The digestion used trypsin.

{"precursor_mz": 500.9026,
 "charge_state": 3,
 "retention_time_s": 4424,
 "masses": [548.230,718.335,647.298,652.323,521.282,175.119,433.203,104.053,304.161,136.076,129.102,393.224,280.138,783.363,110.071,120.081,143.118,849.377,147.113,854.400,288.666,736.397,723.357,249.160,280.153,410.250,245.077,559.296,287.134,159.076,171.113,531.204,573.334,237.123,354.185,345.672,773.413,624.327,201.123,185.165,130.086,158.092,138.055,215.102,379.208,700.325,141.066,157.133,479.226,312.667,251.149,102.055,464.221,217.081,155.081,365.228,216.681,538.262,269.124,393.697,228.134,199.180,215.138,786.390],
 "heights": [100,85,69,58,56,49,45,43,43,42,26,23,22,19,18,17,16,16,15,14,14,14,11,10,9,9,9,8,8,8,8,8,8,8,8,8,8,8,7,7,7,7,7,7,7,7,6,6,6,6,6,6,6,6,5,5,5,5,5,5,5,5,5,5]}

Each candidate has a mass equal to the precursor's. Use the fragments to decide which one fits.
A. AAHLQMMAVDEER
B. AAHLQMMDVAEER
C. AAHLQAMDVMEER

A
b and y ions matched in the spectrum: 13 for A, 10 for B and 7 for C.

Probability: 99%
Assignments: y1 = 175.12, y2 = 304.16, y3 = 433.20, y4 = 548.23, y5 = 647.30, y6 = 718.34, y7 = 849.38, b3 = 280.14, b4 = 393.22, b5 = 521.28, b6 = 652.32, b7 = 783.36, b8 = 854.40, y1-NH3 = 158.09, y2-NH3 = 287.13, y4-NH3 = 531.20, y6-H2O = 700.33, a4 = 365.23, a6 = 624.33, internal AV-CO = 143.12, internal AV = 171.11, internal VD = 215.10, internal DE-CO = 217.08, internal DE = 245.08, internal HL = 251.15, internal HLQ = 379.21, Imm-E = 102.06, Imm-M = 104.05, Imm-H = 110.07